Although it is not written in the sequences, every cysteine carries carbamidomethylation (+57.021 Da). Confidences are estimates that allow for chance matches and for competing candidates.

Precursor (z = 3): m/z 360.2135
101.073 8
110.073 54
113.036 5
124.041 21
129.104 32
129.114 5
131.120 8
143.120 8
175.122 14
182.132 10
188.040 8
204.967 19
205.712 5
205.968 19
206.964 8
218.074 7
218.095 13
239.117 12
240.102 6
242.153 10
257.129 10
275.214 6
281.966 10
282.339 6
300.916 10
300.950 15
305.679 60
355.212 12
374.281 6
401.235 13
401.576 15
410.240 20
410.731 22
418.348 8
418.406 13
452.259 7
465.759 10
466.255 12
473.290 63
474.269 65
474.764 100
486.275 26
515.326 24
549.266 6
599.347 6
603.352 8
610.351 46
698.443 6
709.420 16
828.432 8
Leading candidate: IQQVHGQIR
Probability correct: 0.99
Formula: C46H79N17O13 | Precursor mass error: +13.3 ppm | Measured neutral mass: 1077.619 Da
Peak assignments:
474.764: y8-NH3(2+)
473.290: y4
305.679: y5(2+)
110.073: imm. H
610.351: y5
410.731: y7-NH3(2+)
709.420: y6
175.122: y1
355.212: y6(2+)
242.153: b2
101.073: imm. Q
452.259: b4-NH3
129.114: imm. R

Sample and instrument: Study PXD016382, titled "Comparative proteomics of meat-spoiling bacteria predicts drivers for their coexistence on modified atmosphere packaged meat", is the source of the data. Sample details: material: bacterial cells; medium: meat simulation medium; time: exponential growth phase. Protein digestion was performed with trypsin. Note that the data were acquired on Q Exactive HF-X with HCD fragmentation.